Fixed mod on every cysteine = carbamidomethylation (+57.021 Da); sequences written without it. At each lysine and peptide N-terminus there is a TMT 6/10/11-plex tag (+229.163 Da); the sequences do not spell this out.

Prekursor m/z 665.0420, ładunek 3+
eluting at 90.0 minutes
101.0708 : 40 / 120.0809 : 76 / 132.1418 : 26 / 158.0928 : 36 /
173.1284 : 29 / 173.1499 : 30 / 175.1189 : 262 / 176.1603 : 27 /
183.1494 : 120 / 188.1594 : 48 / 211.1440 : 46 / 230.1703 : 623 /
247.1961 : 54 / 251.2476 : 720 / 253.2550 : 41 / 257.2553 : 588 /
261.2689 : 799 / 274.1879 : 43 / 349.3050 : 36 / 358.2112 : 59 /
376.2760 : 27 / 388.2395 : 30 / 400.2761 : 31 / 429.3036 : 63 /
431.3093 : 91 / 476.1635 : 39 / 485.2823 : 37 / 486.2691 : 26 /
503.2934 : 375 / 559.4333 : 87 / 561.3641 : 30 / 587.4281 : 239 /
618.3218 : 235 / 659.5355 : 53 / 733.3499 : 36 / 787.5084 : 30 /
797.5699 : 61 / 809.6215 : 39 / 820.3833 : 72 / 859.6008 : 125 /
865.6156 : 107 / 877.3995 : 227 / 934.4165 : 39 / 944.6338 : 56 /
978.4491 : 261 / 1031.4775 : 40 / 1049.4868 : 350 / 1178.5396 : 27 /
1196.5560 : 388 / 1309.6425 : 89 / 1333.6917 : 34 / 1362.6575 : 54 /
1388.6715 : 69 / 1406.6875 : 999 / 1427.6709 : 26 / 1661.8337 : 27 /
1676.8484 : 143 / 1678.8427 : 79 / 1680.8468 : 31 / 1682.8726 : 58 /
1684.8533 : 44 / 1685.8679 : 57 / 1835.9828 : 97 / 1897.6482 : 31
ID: KPIFATGSDDQTVR (near certain, 99%)
Modified residues: only the fixed ones
Formula: C82[13C]8H147N21[15N]2O27
Mass error: -0.2 ppm
Cleavages seen: 12 of 13
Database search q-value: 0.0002
Protein match: Echinoderm microtubule-associated protein-like 6 (MGAL_10B049191, A0A8B6BJR3)
Protein positions: 218-231
Measured neutral mass: 1992.104 Da
Order taken from the database: Q11-T12
Marked peaks: 101.0708: immonium Q | 120.0809: immonium F | 158.0928: y1-NH3 | 175.1189: y1 | 183.1494: int. PI-CO | 211.1440: int. PI | 230.1703: intact tag | 274.1879: y2 | 358.2112: y3-NH3 | 485.2823: y4-H2O | 486.2691: y4-NH3 | 503.2934: y4 | 559.4333: a1 | 587.4281: b1 | 618.3218: y5 | 733.3499: y6 | 797.5699: b3 | 820.3833: y7 | 877.3995: y8 | 944.6338: b4 | 978.4491: y9 | 1031.4775: y10-H2O | 1049.4868: y10 | 1178.5396: y11-H2O | 1196.5560: y11 | 1309.6425: y12 | 1388.6715: y13-H2O | 1406.6875: y13

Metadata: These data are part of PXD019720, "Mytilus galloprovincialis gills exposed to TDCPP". Sample from Mytilus galloprovincialis. Experimental condition: run type: fraction series; material: gills; mixed conditions: control, solvent control (acetone) and TDCPP 10 µg/L at 7 and 28 days; extract: high pH reversed-phase peptide fraction; fraction: fraction 6. Cleaved with trypsin. Data were collected on LTQ Orbitrap Elite.